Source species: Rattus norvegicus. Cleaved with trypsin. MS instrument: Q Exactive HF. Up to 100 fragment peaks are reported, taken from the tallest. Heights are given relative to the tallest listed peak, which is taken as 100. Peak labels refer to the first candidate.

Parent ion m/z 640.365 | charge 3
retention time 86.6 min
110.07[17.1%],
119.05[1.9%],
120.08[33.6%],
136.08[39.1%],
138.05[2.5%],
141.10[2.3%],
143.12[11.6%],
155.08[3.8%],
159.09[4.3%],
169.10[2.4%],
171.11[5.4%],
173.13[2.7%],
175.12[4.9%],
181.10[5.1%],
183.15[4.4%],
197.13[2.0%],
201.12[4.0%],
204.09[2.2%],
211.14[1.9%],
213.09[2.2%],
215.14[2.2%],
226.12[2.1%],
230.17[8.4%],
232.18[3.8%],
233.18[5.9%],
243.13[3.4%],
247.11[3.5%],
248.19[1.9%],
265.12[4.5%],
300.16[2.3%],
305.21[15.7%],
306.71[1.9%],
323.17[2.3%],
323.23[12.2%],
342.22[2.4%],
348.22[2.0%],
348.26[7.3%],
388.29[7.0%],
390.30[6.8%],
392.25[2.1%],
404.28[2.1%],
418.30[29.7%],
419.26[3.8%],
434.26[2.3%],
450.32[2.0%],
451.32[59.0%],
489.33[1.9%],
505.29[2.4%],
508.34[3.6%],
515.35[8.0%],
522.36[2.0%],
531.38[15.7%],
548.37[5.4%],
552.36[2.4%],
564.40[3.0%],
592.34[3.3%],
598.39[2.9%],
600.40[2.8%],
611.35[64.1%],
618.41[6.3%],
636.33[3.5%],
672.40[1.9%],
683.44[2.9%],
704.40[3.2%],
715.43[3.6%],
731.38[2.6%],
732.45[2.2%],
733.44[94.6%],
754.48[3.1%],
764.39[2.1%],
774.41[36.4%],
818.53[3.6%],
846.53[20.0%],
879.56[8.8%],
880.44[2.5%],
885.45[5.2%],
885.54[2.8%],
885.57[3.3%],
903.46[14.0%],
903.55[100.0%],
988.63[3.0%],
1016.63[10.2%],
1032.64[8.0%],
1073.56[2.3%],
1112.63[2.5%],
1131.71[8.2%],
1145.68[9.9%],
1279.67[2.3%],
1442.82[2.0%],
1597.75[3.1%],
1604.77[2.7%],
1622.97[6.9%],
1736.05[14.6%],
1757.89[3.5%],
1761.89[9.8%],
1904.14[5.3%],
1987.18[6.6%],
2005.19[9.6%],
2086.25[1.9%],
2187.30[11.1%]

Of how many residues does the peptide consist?
Its length is 11 residues.

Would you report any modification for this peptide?
Yes. Reportable: a TMTpro tag on the N-terminus, carbamidomethylation on C10 and a TMTpro tag on K11.

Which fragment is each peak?
136.08: imm Y
143.12: int IG-CO
171.11: int IG
173.13: int LS-CO
201.12: int LS
215.14: int LE-CO
243.13: int LE
300.16: int GLE
305.21: whole tag
390.30: a1
418.30: b1
451.32: y1
531.38: b2
600.40: b3-H2O
611.35: y2
618.41: b3
715.43: b4-H2O
733.44: b4
774.41: y3
818.53: a5
846.53: b5
885.45: y4-H2O
885.54: b6-H2O
903.46: y4
903.55: b6
988.63: a7
1016.63: b7
1073.56: y6
1145.68: b8

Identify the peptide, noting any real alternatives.
  (tmtpro)-ILSDIGLEYC(cam)K(tmtpro) [99%]

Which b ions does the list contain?
b1, b2, b3, b4, b5, b6, b7 and b8.